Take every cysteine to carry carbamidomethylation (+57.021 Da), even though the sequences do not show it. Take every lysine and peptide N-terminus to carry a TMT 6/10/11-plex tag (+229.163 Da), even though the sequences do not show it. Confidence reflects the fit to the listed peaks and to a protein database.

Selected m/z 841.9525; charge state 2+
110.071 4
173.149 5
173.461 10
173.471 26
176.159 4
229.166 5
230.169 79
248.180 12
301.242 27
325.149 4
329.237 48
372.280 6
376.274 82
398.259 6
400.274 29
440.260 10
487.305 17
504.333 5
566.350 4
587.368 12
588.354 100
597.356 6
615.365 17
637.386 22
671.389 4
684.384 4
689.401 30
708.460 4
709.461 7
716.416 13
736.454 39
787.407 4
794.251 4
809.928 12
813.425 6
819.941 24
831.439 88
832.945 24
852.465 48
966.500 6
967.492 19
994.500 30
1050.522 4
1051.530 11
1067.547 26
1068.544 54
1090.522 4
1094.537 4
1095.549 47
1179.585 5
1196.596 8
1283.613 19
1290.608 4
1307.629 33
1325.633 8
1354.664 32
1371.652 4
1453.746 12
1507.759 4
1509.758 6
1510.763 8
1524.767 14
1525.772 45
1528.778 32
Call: VASQTDYTPDK
Confidence in the match: 99%
Other candidates: none in contention
Modified residues: only the fixed ones
Formula: C68[13C]8H121N15[15N]2O25
Precursor mass error: -1.4 ppm
Share of listed intensity explained: 68%
Bonds covered: 9 of 10
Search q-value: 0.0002
Source protein: Putative ubiquitin fusion degradation protein (CTHT_0001560, G0RZ35)
Position in protein: 627-637
Neutral mass: 1681.890 Da
Residues the ladder does not order: P9-D10
Marked peaks: intact tag 230.169 | a1 301.242 | b1 329.237 | a2 372.280 | y1 376.274 | b2 400.274 | b3 487.305 | a4 587.368 | y3 588.354 | b4-H2O 597.356 | b4 615.365 | y4-H2O 671.389 | y4 689.401 | b5 716.416 | b6-H2O 813.425 | b6 831.439 | precursor-H2O++ 832.945 | y5 852.465 | a7 966.500 | y6 967.492 | b7 994.500 | y7-H2O 1050.522 | y7 1068.544 | b8 1095.549 | y8 1196.596 | b10-NH3 1290.608 | b10 1307.629 | y10 1354.664

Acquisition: The sample originates from Thermochaetoides thermophila. Experimental condition: strain: CGMCC 3.17990; material: mycelium; medium: CCM medium; time: 3 days growth; temperature: 30, 50 and 55 °C mixed in one TMT set; fraction: 10. Digestion was done with trypsin. Peptides were fragmented with HCD and the spectra were recorded on Q Exactive Plus.